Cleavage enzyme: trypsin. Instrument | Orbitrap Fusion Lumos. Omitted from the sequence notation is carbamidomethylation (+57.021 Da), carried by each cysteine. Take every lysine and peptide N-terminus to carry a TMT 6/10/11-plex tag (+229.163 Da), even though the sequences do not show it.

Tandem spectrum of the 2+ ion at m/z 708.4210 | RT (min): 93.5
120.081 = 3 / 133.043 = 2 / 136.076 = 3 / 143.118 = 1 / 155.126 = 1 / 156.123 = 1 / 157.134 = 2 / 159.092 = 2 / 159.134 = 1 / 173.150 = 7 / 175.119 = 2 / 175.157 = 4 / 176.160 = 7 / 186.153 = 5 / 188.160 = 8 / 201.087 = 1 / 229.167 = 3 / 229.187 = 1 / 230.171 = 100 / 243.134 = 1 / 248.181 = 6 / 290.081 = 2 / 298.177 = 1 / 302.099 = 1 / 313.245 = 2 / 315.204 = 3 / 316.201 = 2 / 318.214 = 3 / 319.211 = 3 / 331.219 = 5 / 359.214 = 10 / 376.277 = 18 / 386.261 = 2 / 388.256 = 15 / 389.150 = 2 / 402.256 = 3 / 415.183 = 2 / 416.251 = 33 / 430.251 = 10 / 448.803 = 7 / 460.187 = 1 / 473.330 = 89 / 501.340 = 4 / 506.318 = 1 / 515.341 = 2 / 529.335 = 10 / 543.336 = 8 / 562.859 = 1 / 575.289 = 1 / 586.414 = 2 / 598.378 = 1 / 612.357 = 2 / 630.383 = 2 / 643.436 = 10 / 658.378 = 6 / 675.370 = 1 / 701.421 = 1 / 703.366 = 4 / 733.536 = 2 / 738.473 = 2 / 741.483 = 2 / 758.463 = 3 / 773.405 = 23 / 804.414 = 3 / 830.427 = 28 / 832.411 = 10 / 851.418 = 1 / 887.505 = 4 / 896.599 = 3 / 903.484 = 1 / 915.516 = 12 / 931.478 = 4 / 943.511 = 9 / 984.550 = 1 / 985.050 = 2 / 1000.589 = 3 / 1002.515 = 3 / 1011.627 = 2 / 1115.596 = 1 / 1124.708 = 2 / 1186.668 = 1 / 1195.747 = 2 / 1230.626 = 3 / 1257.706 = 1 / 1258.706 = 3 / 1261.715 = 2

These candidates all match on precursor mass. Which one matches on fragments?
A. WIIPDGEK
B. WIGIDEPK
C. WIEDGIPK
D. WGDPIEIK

Choose C, WIEDGIPK.

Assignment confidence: 99%
Annotation:
376.28	y1
473.33	y2
586.41	y3
643.44	y4
758.46	y5
887.51	y6
1000.59	y7
416.25	b1
529.34	b2
658.38	b3
773.41	b4
830.43	b5
943.51	b6
388.26	a1
501.34	a2
630.38	a3
915.52	a6
243.13	internal IE
302.10	internal EDG
415.18	internal IEDG
159.09	imm. W
230.17	cleaved tag
Likely interfering peptide: EAICEVALDYKK, charge 3, m/z 709.41; its peaks: b2 430.25, b3 543.34, b4 703.37, y2 733.54, b5 832.41, y3 896.60, b6 931.48, b7 1002.52, y4 1011.63, b8 1115.60, y5 1124.71, y6 1195.75, b9 1230.63